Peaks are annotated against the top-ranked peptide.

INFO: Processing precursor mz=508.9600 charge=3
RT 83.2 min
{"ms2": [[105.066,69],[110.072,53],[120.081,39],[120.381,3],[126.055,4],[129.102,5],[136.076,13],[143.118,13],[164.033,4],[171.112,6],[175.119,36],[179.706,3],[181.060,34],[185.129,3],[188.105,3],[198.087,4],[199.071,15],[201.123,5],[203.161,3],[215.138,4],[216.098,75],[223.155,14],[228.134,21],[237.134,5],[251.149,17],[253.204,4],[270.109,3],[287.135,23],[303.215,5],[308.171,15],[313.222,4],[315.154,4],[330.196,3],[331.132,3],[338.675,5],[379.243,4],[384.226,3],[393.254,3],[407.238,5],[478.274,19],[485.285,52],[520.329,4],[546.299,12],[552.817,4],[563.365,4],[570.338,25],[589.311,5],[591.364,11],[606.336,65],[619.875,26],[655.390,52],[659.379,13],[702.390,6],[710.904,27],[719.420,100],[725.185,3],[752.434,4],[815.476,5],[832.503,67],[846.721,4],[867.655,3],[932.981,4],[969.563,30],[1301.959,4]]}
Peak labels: 719.420 y6; 216.098 b2; 832.503 y7; 606.336 y5; 110.072 immonium H; 655.390 y12²⁺; 485.285 y8²⁺; 120.081 immonium F; 175.119 y1; 969.563 y8; 710.904 y13-NH3²⁺; 619.875 y11²⁺; 570.338 y10²⁺; 287.135 b3; 228.134 int. AVG; 251.149 int. LH; 199.071 b2-NH3; 308.171 int. GLH; 223.155 int. LH-CO; 143.118 int. AV-CO; 171.112 int. AV; 702.390 y6-NH3; 407.238 int. VGLH; 589.311 y5-NH3; 338.675 b7-NH3²⁺; 815.476 y7-NH3; 198.087 b2-H2O; 188.105 a2; 270.109 b3-NH3
Putative peptide: SQAVGLHIIGNFLR
Confidence: near certain, 99%
Modified residues: none
Monoisotopic mass: 1523.8572 Da
Error: +0.6 ppm
Explained intensity: 74%
Organism: Paracoccus denitrificans
Neutral mass: 1523.858 Da

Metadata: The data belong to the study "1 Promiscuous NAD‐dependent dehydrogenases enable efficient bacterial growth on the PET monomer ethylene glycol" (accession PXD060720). Taxonomy: Paracoccus denitrificans SD1. The sample: material: cells. Protease used: trypsin. Spectra from Orbitrap Exploris 480, fragmentation method HCD.